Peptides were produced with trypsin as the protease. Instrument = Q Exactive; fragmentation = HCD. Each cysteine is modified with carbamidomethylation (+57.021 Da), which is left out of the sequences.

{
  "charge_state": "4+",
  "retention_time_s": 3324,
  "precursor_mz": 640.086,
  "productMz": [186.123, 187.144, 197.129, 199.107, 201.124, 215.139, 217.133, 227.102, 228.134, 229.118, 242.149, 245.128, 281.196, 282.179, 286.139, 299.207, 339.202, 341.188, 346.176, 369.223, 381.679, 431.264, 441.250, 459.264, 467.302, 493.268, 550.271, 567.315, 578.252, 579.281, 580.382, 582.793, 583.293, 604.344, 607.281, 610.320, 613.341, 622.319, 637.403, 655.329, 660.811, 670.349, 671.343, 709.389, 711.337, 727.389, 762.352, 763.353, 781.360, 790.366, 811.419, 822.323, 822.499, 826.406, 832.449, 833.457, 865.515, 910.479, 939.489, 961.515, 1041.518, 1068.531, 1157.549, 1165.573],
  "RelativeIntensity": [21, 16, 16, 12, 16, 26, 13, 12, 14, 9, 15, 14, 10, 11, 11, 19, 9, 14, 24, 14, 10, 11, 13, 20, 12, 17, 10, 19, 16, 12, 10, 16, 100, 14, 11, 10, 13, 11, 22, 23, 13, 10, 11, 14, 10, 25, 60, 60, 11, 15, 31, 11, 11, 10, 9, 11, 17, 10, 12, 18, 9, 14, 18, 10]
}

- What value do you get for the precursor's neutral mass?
  Evaluating 4 × (m/z − 1.00728) gives 2556.315 Da.

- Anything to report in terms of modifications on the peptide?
  Negative.

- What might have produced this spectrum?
  - VKAPAIGIDLGTTYSCVGVWQHGK - almost certain, 99%

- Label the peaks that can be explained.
  - 186.123: y2-H2O
- 242.149: internal AIG
- 281.196: b3-H2O
- 282.179: b3-NH3
- 286.139: internal GID
- 299.207: b3
- 339.202: internal PAIG
- 341.188: y3
- 467.302: b5
- 567.315: internal PAIGID
- 579.281: y10 2+
- 580.382: b6
- 583.293: y22 4+
- 637.403: b7
- 655.329: y5
- 660.811: y11 2+
- 711.337: y12 2+
- 781.360: y14-H2O 2+
- 790.366: y14 2+
- 811.419: y7
- 865.515: b9
- 910.479: y8
- 1157.549: y10
- 1165.573: y22 2+